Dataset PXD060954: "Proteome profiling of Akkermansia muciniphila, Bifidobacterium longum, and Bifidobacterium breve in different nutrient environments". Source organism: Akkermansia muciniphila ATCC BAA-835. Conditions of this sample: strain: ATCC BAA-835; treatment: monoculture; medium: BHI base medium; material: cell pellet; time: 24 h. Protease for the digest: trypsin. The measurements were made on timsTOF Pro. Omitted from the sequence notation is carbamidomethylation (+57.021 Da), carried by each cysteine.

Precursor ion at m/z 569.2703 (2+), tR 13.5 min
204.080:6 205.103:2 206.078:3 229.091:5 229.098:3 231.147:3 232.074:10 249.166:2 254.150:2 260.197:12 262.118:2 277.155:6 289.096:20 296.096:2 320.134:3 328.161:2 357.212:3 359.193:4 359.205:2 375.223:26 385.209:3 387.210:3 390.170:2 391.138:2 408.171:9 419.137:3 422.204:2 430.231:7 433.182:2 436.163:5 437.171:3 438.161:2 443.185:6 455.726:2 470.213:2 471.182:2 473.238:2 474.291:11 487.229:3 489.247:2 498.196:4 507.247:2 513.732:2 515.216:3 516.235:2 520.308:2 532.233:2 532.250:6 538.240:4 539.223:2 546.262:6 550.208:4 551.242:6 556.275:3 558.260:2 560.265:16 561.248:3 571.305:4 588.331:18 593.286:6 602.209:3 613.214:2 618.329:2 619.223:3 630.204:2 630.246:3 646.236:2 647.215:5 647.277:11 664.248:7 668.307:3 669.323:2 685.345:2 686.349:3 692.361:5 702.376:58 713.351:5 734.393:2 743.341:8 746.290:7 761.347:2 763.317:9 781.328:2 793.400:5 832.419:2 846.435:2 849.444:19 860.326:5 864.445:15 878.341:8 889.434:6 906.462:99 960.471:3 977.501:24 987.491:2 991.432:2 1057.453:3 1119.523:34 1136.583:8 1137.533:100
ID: CAGFNNVDLK
How sure: 0.99
Modified residues: only the fixed ones | Chemical formula: C48H76N14O16S | Calculated monoisotopic mass: 1136.5284 Da | Mass error: -2.1 ppm | Backbone bonds with an ion: 9 of 9 | Protein: 2,3-bisphosphoglycerate-dependent phosphoglycerate mutase (gpmA, B2UQ72) | Residues: 343-352 | Taxon: Akkermansia muciniphila
Annotation: 204.08: a2 | 229.09: internal NN | 232.07: b2 | 260.20: y2 | 262.12: internal FN | 289.10: b3 | 328.16: internal NNV | 357.21: y3-H2O | 375.22: y3 | 408.17: a4 | 433.18: internal GFNN | 436.16: b4 | 443.19: internal NNVD | 474.29: y4 | 550.21: b5 | 560.27: p-H2O 2+ | 571.31: y5-NH3 | 588.33: y5 | 646.24: b6-H2O | 647.22: b6-NH3 | 664.25: b6 | 685.35: y6-NH3 | 702.38: y6 | 746.29: b7-NH3 | 763.32: b7 | 832.42: y7-NH3 | 849.44: y7 | 860.33: b8-H2O | 878.34: b8 | 889.43: y8-NH3 | 906.46: y8 | 960.47: y9-NH3 | 977.50: y9 | 991.43: b9 | 1137.53: p